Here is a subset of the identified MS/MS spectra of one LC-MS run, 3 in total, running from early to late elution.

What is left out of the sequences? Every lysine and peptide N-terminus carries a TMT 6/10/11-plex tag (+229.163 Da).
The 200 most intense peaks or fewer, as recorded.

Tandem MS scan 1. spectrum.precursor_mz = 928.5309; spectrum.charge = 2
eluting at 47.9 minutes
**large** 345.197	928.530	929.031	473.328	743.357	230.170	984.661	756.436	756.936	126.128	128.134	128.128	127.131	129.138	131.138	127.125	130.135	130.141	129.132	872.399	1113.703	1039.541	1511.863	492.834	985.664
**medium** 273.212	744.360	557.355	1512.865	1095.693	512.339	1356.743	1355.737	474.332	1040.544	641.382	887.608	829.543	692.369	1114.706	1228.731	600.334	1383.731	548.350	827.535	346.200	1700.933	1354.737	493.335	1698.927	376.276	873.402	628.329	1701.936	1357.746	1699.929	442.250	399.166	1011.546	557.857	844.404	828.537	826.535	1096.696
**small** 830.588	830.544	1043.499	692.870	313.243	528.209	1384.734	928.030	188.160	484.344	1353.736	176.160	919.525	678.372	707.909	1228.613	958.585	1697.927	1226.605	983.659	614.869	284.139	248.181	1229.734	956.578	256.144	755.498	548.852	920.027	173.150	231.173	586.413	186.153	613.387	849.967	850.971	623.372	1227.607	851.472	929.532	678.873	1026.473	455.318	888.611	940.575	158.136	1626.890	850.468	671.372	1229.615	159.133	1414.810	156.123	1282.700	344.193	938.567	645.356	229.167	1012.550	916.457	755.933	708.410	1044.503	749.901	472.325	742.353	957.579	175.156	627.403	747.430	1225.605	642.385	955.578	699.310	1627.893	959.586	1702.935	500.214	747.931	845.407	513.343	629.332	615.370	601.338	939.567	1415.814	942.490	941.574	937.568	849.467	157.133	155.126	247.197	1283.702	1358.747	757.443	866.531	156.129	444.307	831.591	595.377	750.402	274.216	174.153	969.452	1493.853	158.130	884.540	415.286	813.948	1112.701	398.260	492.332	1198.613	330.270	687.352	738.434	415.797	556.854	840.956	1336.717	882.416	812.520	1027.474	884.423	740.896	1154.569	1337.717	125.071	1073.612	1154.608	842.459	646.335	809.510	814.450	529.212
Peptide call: DPWDEPGKPK, confident, 99%
Measured neutral mass: 1855.047 Da
Order not shown by the fragments: none
Peak assignments: 345.197 [b1]; 928.530 [precursor++]; 929.031 [precursor++ isotope]; 473.328 [y2]; 743.357 [b4]; 230.170 [whole tag]; 984.661 [y5]; 756.436 [y9++]; 756.936 [y9++ isotope]; 126.128 [tag reporter]; 128.134 [tag reporter]; 128.128 [tag reporter]; 127.131 [tag reporter]; 129.138 [tag reporter]; 131.138 [tag reporter]; 127.125 [tag reporter]; 130.135 [tag reporter]; 130.141 [tag reporter]; 129.132 [tag reporter]; 872.399 [b5]; 1113.703 [y6]; 1511.863 [y9]; 492.834 [y5++]; 985.664 [y5 isotope]; 744.360 [b4 isotope]; 557.355 [y6++]; 1512.865 [y9 isotope]; 1095.693 [y6-H2O]; 512.339 [int. PGK]; 1356.743 [a8 isotope]; 1355.737 [a8]; 474.332 [y2 isotope]; 641.382 [int. EPGK]; 887.608 [y4]; 692.369 [b8++]; 1114.706 [y6 isotope]; 1228.731 [y7]; 600.334 [a3]; 1383.731 [b8]; 548.350 [y6-H2O++]; 346.200 [b1 isotope]; 493.335 [y5++ isotope]; 376.276 [y1]; 873.402 [b5 isotope]; 628.329 [b3]; 1357.746 [a8 2nd isotope]; 442.250 [b2]; 399.166 [int. PWD]; 557.857 [y6++ isotope]; 844.404 [a5]; 1096.696 [y6-H2O isotope]; 830.588 [y3]; 692.870 [b8++ isotope]; 528.209 [int. PWDE]; 1384.734 [b8 isotope]; 919.525 [precursor-H2O++]; 707.909 [y8++]; 614.869 [y7++]; 284.139 [int. PW]; 1229.734 [y7 isotope]; 256.144 [int. PW-CO]; 548.852 [y6-H2O++ isotope]; 920.027 [precursor-H2O++ isotope]; 231.173 [whole tag isotope]; 929.532 [precursor++ 2nd isotope]; 1026.473 [b7]; 455.318 [y2-H2O]; 888.611 [y4 isotope]; 1414.810 [y8]; 708.410 [y8++ isotope]; 747.430 [y9-H2O++]; 642.385 [int. EPGK isotope]; 747.931 [y9-H2O++ isotope]; 845.407 [a5 isotope]; 513.343 [int. PGK isotope]; 629.332 [b3 isotope]; 615.370 [y7++ isotope]; 601.338 [a3 isotope]; 1415.814 [y8 isotope]; 1358.747 [a8 3rd isotope]; 757.443 [y9++ 2nd isotope]; 831.591 [y3 isotope]; 969.452 [b6]; 1493.853 [y9-H2O]; 415.286 [int. GK]; 1027.474 [b7 isotope]; 740.896 [b9++]; 529.212 [int. PWDE isotope]

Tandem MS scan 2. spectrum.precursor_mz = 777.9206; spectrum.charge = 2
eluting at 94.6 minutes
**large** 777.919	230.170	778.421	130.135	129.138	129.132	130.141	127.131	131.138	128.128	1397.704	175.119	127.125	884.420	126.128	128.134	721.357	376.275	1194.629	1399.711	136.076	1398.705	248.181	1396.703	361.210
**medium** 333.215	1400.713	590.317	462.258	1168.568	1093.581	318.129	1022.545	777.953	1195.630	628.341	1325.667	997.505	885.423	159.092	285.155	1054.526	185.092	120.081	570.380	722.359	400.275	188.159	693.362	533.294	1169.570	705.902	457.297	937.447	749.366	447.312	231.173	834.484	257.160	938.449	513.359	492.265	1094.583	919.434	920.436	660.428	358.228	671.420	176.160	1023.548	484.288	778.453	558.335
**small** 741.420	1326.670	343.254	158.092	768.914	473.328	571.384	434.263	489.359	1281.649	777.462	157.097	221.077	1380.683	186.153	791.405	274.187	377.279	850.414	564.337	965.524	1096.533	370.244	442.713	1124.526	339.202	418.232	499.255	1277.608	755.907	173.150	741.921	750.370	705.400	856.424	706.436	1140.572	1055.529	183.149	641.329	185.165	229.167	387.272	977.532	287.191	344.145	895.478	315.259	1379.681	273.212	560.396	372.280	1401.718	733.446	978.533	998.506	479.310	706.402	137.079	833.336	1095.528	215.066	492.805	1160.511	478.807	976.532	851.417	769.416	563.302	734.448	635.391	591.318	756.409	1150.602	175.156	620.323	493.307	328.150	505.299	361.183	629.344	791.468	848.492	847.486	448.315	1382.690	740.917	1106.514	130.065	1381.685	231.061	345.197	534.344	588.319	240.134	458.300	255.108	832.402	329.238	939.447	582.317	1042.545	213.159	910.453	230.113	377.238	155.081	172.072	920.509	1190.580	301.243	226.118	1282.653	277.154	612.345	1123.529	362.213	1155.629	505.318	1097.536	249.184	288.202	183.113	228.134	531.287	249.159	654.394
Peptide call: MTAGMYLGNLVR, confident, 99%
Measured neutral mass: 1553.827 Da
Order not shown by the fragments: none
Peak assignments: 777.919 [precursor++]; 230.170 [whole tag]; 778.421 [precursor++ isotope]; 130.135 [tag reporter]; 129.138 [tag reporter]; 129.132 [tag reporter]; 130.141 [tag reporter]; 127.131 [tag reporter]; 131.138 [tag reporter]; 128.128 [tag reporter]; 175.119 [y1]; 127.125 [tag reporter]; 884.420 [b6]; 126.128 [tag reporter]; 128.134 [tag reporter]; 721.357 [b5]; 1194.629 [y11]; 136.076 [immonium Y]; 361.210 [b1]; 333.215 [a1]; 590.317 [b4]; 462.258 [b2]; 1168.568 [b9]; 1093.581 [y10]; 1022.545 [y9]; 1195.630 [y11 isotope]; 997.505 [b7]; 885.423 [b6 isotope]; 285.155 [int. LGN]; 1054.526 [b8]; 722.359 [b5 isotope]; 693.362 [a5]; 533.294 [b3]; 1169.570 [b9 isotope]; 231.173 [whole tag isotope]; 834.484 [y7]; 257.160 [y2-NH3]; 1094.583 [y10 isotope]; 671.420 [y6]; 1023.548 [y9 isotope]; 484.288 [y4-NH3]; 558.335 [y5]; 158.092 [y1-NH3]; 768.914 [precursor-H2O++]; 434.263 [a2]; 1281.649 [b10]; 274.187 [y2]; 965.524 [y8]; 370.244 [y3-NH3]; 856.424 [a6]; 1140.572 [a9]; 1055.529 [b8 isotope]; 387.272 [y3]; 998.506 [b7 isotope]; 137.079 [immonium Y isotope]; 769.416 [precursor-H2O++ isotope]; 591.318 [b4 isotope]; 505.299 [a3]; 230.113 [int. TAG]; 1282.653 [b10 isotope]; 362.213 [b1 isotope]; 654.394 [y6-NH3]

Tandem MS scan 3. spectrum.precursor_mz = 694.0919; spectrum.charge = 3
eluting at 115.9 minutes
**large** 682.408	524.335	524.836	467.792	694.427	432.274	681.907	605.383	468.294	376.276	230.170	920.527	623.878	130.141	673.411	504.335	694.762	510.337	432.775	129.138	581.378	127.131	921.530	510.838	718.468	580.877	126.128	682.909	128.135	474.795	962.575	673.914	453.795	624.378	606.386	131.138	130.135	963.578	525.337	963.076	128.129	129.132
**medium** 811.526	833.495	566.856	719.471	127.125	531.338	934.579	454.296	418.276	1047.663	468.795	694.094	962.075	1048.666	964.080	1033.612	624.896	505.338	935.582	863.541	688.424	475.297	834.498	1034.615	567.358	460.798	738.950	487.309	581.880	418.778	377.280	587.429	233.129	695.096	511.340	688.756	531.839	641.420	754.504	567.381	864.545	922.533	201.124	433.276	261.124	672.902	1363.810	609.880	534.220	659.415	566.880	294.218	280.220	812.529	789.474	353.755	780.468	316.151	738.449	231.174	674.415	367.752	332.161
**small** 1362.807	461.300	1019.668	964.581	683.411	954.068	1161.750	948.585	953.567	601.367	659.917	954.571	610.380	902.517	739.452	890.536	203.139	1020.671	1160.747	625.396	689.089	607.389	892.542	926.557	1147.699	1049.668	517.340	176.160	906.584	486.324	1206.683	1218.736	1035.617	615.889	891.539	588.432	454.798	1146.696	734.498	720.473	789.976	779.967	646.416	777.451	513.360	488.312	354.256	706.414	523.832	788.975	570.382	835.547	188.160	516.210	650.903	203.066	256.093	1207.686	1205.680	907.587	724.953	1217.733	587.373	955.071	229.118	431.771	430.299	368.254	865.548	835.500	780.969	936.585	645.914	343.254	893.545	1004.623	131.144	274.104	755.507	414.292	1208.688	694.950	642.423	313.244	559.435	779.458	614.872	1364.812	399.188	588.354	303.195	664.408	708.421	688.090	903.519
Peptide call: KFEALISDLTQK, confident, 99%
Measured neutral mass: 2079.254 Da
Order not shown by the fragments: none
Peak assignments: 682.408 [b8++ isotope]; 524.335 [b5++]; 524.836 [b5++ isotope]; 467.792 [b4++]; 432.274 [b3++]; 681.907 [b8++]; 605.383 [y3]; 468.294 [b4++ isotope]; 376.276 [y1]; 230.170 [whole tag]; 920.527 [y6]; 130.141 [tag reporter]; 504.335 [y2]; 432.775 [b3++ isotope]; 129.138 [tag reporter]; 581.378 [b6++ isotope]; 127.131 [tag reporter]; 921.530 [y6 isotope]; 718.468 [y4]; 580.877 [b6++]; 126.128 [tag reporter]; 682.909 [b8++ 2nd isotope]; 128.135 [tag reporter]; 606.386 [y3 isotope]; 131.138 [tag reporter]; 130.135 [tag reporter]; 525.337 [b5++ 2nd isotope]; 128.129 [tag reporter]; 129.132 [tag reporter]; 833.495 [y5]; 719.471 [y4 isotope]; 127.125 [tag reporter]; 934.579 [b4]; 1047.663 [b5]; 468.795 [b4++ 2nd isotope]; 694.094 [precursor+++]; 1048.666 [b5 isotope]; 1033.612 [y7]; 505.338 [y2 isotope]; 935.582 [b4 isotope]; 863.541 [b3]; 688.424 [precursor-NH3+++]; 834.498 [y5 isotope]; 1034.615 [y7 isotope]; 487.309 [y2-NH3]; 581.880 [b6++ 2nd isotope]; 377.280 [y1 isotope]; 587.429 [b1]; 688.756 [precursor-NH3+++ isotope]; 864.545 [b3 isotope]; 922.533 [y6 2nd isotope]; 201.124 [int. IS]; 433.276 [b3++ 2nd isotope]; 672.902 [b8-H2O++]; 1363.810 [b8 isotope]; 294.218 [b1++]; 316.151 [int. ISD]; 738.449 [b9++]; 231.174 [whole tag isotope]; 367.752 [b2++]; 1362.807 [b8]; 1019.668 [a5]; 683.411 [b8++ 3rd isotope]; 1161.750 [b6 isotope]; 902.517 [y6-H2O]; 1020.671 [a5 isotope]; 1160.747 [b6]; 689.089 [precursor-NH3+++ 2nd isotope]; 607.389 [y3 2nd isotope]; 1147.699 [y8 isotope]; 1049.668 [b5 2nd isotope]; 906.584 [a4]; 486.324 [y2-H2O]; 1218.736 [y9 isotope]; 1035.617 [y7 2nd isotope]; 588.432 [b1 isotope]; 1146.696 [y8]; 734.498 [b2]; 720.473 [y4 2nd isotope]; 779.967 [b10-H2O++]; 488.312 [y2-NH3 isotope]; 788.975 [b10++]; 835.547 [a3]; 203.066 [int. SD]; 907.587 [a4 isotope]; 1217.733 [y9]; 587.373 [y3-H2O]; 229.118 [int. DL]; 368.254 [b2++ isotope]; 865.548 [b3 2nd isotope]; 835.500 [y5 2nd isotope]; 936.585 [b4 2nd isotope]; 131.144 [tag reporter]; 559.435 [a1]; 1364.812 [b8 2nd isotope]; 588.354 [y3-NH3]; 303.195 [y3++]; 688.090 [precursor-H2O+++]; 903.519 [y6-H2O isotope]

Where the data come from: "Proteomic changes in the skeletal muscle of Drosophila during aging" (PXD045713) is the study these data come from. Sample: Drosophila melanogaster. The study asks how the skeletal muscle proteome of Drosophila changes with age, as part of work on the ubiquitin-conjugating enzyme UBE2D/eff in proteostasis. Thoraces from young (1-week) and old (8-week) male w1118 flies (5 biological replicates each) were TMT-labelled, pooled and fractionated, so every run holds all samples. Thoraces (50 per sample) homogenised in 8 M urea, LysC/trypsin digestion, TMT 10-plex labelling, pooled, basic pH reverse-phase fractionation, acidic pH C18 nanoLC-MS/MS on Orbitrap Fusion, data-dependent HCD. Sample details: run type: fraction series; strain: w1118; material: thorax (skeletal muscle), male; mixed conditions: age 1 week and 8 weeks; fraction: 12. Cleaved with trypsin. MS instrument: Orbitrap Fusion | fragmentation: HCD.